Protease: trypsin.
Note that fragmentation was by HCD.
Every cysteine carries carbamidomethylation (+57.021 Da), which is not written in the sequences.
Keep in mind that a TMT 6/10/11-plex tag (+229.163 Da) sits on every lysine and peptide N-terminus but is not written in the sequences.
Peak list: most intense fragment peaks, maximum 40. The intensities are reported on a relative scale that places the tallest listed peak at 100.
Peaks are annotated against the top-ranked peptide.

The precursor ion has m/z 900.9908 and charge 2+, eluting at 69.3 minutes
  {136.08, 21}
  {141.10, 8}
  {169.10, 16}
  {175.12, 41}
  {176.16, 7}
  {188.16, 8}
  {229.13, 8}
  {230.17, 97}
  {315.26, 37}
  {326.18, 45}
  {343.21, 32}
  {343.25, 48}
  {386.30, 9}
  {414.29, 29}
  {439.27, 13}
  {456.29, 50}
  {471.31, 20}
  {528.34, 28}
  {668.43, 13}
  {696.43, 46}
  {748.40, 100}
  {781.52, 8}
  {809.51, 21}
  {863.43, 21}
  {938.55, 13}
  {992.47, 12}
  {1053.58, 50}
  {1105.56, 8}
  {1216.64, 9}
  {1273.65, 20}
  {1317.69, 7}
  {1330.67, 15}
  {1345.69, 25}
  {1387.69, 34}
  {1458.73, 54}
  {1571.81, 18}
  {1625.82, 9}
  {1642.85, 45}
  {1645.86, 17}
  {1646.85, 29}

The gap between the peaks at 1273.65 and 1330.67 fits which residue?
The spacing of 57.02 matches glycine (G), whose residue mass is 57.02.

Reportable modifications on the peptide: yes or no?
No, there is none to report.

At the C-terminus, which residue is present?
R, arginine.

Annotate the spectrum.
175.12 (y1); 343.21 (y3); 456.29 (y4); 748.40 (y6); 863.43 (y7); 992.47 (y8); 1105.56 (y9); 1273.65 (y11); 1330.67 (y12); 1387.69 (y13); 1458.73 (y14); 343.25 (b1); 414.29 (b2); 471.31 (b3); 528.34 (b4); 696.43 (b6); 809.51 (b7); 938.55 (b8); 1053.58 (b9); 1216.64 (b10); 1345.69 (b11); 229.13 (y2-NH3); 326.18 (y3-NH3); 439.27 (y4-NH3); 315.26 (a1); 386.30 (a2); 668.43 (a6); 781.52 (a7); 1317.69 (a11); 141.10 (int PA-CO); 169.10 (int PA); 136.08 (immonium Y); 230.17 (intact tag)

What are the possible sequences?
LAGGPAIEDYELPAR
Reliability: 0.99
Competing matches: none close

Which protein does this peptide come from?
FI15226p1 (CG8446-RE, G2J5Y4), residues 45 to 59; number of other genes with the same peptide: 1.

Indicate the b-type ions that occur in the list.
b1, b2, b3, b4, b6, b7, b8, b9, b10 and b11.

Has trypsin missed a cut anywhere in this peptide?
Count: 0.

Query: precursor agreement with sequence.
Compared with the calculated m/z (900.9883), the error amounts to +2.8 ppm.